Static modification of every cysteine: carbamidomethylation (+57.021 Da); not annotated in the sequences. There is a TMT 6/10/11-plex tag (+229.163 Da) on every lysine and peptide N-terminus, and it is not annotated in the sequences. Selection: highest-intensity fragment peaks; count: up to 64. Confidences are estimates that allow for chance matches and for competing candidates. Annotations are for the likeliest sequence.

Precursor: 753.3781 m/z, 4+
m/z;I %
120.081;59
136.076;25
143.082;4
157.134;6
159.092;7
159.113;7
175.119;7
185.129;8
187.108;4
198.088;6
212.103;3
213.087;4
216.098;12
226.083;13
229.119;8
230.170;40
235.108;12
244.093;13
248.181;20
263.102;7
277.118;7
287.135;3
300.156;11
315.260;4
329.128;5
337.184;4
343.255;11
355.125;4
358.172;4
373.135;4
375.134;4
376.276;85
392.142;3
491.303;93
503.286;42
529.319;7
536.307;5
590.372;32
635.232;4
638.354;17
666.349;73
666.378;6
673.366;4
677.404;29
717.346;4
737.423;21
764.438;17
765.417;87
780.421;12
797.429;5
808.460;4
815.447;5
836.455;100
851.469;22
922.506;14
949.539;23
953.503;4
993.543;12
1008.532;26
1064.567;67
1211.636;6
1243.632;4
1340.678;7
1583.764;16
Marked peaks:
m/z 376.276: y1 +K
m/z 491.303: y2 +D
m/z 590.372: y3 +V
m/z 677.404: y4 +S
m/z 764.438: y5 +S
m/z 851.469: y6 +S
m/z 922.506: y7 +A
m/z 993.543: y8 +A
m/z 343.255: b1 +L
m/z 503.286: b2 +C
m/z 666.349: b3 +Y
m/z 765.417: b4 +V
m/z 836.455: b5 +A
m/z 949.539: b6 +L
m/z 1064.567: b7 +D
m/z 1211.636: b8 +F
m/z 1340.678: b9 +E
m/z 1583.764: b11 +NE
m/z 315.260: a1
m/z 638.354: a3
m/z 737.423: a4
m/z 808.460: a5
m/z 143.082: internal-AA
m/z 157.134: internal-AL-CO
m/z 159.113: internal-SV-CO
m/z 185.129: internal-AL
m/z 187.108: internal-SV
m/z 198.088: internal-NT-H2O
m/z 216.098: internal-NT
m/z 226.083: internal-EN-H2O
m/z 229.119: internal-LD
m/z 235.108: internal-DF-CO
m/z 244.093: internal-EN
m/z 263.102: internal-DF
m/z 277.118: internal-FE
m/z 287.135: internal-NTA
m/z 300.156: internal-ALD
m/z 355.125: internal-ENE-H2O
m/z 358.172: internal-NTAA
m/z 373.135: internal-ENE
m/z 120.081: F immonium
m/z 136.076: Y immonium
m/z 230.170: whole tag
ID: LCYVALDFENEM[Oxidation]NTAAASSSVDK isolated at M+1, probability 0.85; or something unlisted, probability 0.15
Elemental formula: C123[13C]8H207N29[15N]2O45S2
Calculated monoisotopic mass: 3008.4513 Da
Intensity explained: 88%
Backbone bonds with an ion: 18 of 22
Observed mass: 3009.483 Da (M+1 peak)

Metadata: Sample details: organism: Eulimnogammarus cyaneus; material: whole body; mixed conditions: heat shock (24.6 °C, 24 h), control 6 °C before and after exposition, pooled reference. Cleaved with trypsin. MS used: Q Exactive. Where isotope peaks gave a fragment's charge, it was converted to its singly charged m/z.